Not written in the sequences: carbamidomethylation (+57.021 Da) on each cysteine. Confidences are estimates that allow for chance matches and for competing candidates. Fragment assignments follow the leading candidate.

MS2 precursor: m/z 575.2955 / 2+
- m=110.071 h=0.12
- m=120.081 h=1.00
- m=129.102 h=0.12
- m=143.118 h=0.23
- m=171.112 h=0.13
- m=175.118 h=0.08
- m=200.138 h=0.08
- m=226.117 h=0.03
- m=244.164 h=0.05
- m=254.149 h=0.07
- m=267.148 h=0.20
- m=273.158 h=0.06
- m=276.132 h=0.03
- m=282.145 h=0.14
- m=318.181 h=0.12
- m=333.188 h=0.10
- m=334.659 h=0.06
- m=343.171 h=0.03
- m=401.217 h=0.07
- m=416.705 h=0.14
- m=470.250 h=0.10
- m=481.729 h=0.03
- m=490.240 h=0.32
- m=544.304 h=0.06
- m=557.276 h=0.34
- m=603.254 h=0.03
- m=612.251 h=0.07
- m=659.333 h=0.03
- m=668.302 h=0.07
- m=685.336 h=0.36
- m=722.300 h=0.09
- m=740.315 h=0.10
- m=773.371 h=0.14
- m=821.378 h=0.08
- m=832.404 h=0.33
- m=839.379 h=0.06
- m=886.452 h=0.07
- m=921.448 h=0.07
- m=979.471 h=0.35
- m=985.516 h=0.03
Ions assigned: {"imm(H)": 110.071, "imm(F)": 120.081, "a2": 143.118, "b2": 171.112, "y1": 175.118, "internal FQ": 276.132, "b3": 318.181, "y3": 333.188, "y6-17^2": 334.659, "y6^2": 343.171, "y7^2": 416.705, "y4": 470.250, "y8-17^2": 481.729, "y8^2": 490.240, "y5": 557.276, "y6": 685.336, "y7": 832.404, "y8": 979.471}
ID: AVFFQSHSAR (confidence 0.90)
PTMs: none; Chemical formula: C52H76N16O14; Theoretical neutral mass: 1148.5727 Da; Error: +3.3 ppm; From protein: DNA-directed RNA polymerase II subunit RPB9 (POLR2I, P36954); Residues: 94-103; Taxon: Homo sapiens; Measured neutral mass: 1148.576 Da; Stretches of unproven order: A1-V2, S8-A9

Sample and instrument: Species: Homo sapiens. Acquired with HCD fragmentation.